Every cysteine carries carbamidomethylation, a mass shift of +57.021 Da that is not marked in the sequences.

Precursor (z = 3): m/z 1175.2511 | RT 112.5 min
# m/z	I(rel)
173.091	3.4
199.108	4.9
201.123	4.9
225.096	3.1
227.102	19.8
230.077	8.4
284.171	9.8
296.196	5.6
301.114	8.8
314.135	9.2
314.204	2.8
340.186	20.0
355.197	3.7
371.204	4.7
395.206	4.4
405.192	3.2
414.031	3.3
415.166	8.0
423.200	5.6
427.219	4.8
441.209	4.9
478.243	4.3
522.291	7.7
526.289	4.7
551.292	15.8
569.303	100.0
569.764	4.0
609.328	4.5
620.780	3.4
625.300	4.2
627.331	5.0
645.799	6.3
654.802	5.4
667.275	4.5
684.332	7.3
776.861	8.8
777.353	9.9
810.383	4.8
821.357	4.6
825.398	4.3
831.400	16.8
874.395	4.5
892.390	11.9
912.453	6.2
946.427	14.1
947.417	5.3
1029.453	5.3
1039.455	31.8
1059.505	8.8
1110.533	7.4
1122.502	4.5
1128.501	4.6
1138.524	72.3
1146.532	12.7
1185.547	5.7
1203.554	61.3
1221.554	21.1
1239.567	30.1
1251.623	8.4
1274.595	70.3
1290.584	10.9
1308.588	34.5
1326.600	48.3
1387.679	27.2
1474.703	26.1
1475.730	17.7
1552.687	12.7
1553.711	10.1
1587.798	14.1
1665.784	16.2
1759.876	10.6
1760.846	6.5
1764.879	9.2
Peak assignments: 284.171 -> y2 | 371.204 -> y3 | 569.303 -> y5 | 684.332 -> y6 | 831.400 -> y7 | 946.427 -> y8 | 1059.505 -> y9 | 1146.532 -> y10 | 1203.554 -> y11 | 1274.595 -> y12 | 1387.679 -> y13 | 1474.703 -> y14 | 1587.798 -> y15 | 1759.876 -> y17 | 230.077 -> b2 | 301.114 -> b3 | 821.357 -> b8 | 892.390 -> b9 | 1039.455 -> b10 | 1138.524 -> b11 | 569.764 -> b11++ | 1239.567 -> b12 | 1326.600 -> b13 | 1552.687 -> b15 | 776.861 -> b15++ | 1665.784 -> b16 | 1764.879 -> b17 | 551.292 -> y5-H2O | 1185.547 -> y11-H2O | 667.275 -> b7-NH3 | 1221.554 -> b12-H2O | 1308.588 -> b13-H2O | 654.802 -> b13-H2O++ | 1110.533 -> a11 | 173.091 -> internal AT | 199.108 -> internal PT | 201.123 -> internal VT | 225.096 -> internal SH | 227.102 -> internal PE | 296.196 -> internal LVT-H2O | 314.135 -> internal SPE | 314.204 -> internal LVT | 340.186 -> internal PEL | 423.200 -> internal PTSH | 427.219 -> internal SPEL | 478.243 -> internal PATHA
Top candidate: NDANPATHAFVTSPELVTALSIAGSLDFDPTSHK
Estimated probability: 99%
Modifications: none
Chemical formula: C155H239N41O53
Calculated monoisotopic mass: 3522.7267 Da
Error: +1.4 ppm
Bonds covered: 24 of 33
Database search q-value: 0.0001
Protein: aconitate hydratase (g.37025, A0A1B6G2I2)
Protein positions: 253-286
Observed mass: 3522.731 Da
Order not fixed by the main ion series: N1-D2, N4-H8, P14-E15, T18-A19, P30-T31, H33-K34

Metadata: The protein sample was treated with trypsin for digestion. The instrument used was Orbitrap Fusion Lumos.